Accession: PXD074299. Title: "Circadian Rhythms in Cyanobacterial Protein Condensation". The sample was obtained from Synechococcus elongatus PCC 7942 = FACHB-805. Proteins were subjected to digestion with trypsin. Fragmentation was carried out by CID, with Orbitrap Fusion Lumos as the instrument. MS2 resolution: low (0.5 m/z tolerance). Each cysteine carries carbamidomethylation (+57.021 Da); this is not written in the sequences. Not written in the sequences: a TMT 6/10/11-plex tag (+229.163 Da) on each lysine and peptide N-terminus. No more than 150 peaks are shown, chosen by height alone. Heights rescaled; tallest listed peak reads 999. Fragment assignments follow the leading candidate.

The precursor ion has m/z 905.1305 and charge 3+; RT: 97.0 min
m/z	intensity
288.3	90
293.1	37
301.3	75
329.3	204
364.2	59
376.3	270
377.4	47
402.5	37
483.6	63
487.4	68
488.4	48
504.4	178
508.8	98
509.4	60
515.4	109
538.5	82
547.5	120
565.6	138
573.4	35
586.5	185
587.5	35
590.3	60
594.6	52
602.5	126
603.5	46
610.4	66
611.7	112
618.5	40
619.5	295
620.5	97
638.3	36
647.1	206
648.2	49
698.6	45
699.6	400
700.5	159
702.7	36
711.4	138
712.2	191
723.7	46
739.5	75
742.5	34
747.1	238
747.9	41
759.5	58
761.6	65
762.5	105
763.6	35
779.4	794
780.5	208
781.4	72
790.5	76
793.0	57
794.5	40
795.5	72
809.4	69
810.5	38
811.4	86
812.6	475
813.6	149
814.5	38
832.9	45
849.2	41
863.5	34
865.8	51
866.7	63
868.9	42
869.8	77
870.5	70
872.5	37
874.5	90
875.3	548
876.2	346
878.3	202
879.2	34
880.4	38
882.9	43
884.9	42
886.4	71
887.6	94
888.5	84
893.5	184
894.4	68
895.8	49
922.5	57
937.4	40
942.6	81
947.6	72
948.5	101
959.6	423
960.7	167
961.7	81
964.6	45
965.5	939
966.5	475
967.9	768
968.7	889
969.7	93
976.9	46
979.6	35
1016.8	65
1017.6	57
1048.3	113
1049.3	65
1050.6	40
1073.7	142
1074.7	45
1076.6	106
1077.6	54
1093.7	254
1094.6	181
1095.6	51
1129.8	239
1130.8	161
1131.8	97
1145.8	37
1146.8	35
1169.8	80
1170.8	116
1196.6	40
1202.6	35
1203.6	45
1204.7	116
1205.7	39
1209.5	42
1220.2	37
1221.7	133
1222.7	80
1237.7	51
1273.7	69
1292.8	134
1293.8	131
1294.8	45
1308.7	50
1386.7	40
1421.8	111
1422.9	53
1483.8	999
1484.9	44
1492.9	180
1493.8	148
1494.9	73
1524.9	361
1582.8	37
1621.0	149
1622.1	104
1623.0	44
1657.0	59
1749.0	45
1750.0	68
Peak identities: 301.3: b1, 376.3: y1, 377.4: y1 13C, 504.4: y2, 508.8: b8++, 515.4: b3, 547.5: y6++, 565.6: b9++, 586.5: b4, 587.5: b4 13C, 602.5: y3-NH3 or y7-H2O++, 619.5: y3, 620.5: y3 13C, 647.1: b10++ or y8++, 699.6: b5, 700.5: b5 13C, 711.4: y9++ or b11++, 747.1: b12++, 779.4: y4, 780.5: y4 13C, 793.0: y10++, 811.4: b13++, 812.6: b6, 813.6: b6 13C, 875.3: b14++, 878.3: y12++, 942.6: y13-H2O++ or b7-NH3, 948.5: y5-NH3, 959.6: b7, 960.7: b7 13C, 965.5: y5, 966.5: y5 13C, 967.9: b15++, 1016.8: b8, 1048.3: b16++, 1076.6: y6-NH3, 1077.6: y6-NH3 13C, 1093.7: y6, 1094.6: y6 13C, 1129.8: b9, 1130.8: b9 13C, 1203.6: y7-H2O, 1204.7: y7-NH3, 1205.7: y7-NH3 13C, 1221.7: y7, 1222.7: y7 13C, 1292.8: b10, 1293.8: b10 13C, 1421.8: y9, 1422.9: y9 13C, 1492.9: b12, 1493.8: b12 13C, 1621.0: b13, 1622.1: b13 13C, 1749.0: b14
ID: ATLALLM[Oxidation]GLM[Dioxidation]EAQQWCDQK (prob. 80%)
Precursor neutral mass: 2712.370 Da